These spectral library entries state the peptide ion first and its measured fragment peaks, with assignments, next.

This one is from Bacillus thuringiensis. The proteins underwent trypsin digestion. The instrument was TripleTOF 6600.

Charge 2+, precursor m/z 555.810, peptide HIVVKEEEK
- 110.070 | 27 immonium H
- 129.102 | 31 y1-18
- 130.084 | 8
- 133.044 | 8
- 143.116 | 8
- 147.113 | 13 y1
- 159.094 | 6
- 171.111 | 15
- 210.025 | 6
- 223.155 | 33 a2
- 251.150 | 50 b2
- 258.167 | 9
- 276.155 | 8 y2
- 298.173 | 5
- 307.142 | 22
- 330.173 | 5
- 343.166 | 7
- 350.214 | 6 b3
- 358.158 | 7
- 427.272 | 13
- 449.279 | 7 b4
- 458.272 | 9
- 487.282 | 6 y8^2
- 534.233 | 5 y4
- 536.212 | 10
- 546.797 | 13 parent-18^2
- 547.273 | 7
- 572.376 | 25
- 662.336 | 10 y5
- 722.295 | 20
- 744.425 | 21
- 761.407 | 23 y6
- 815.460 | 19
- 835.464 | 13 b7
- 842.453 | 6 y7-18
- 860.470 | 100 y7
- 914.534 | 50
- 964.503 | 8 b8
- 971.613 | 5
- 973.553 | 23 y8
Confidence: 0.99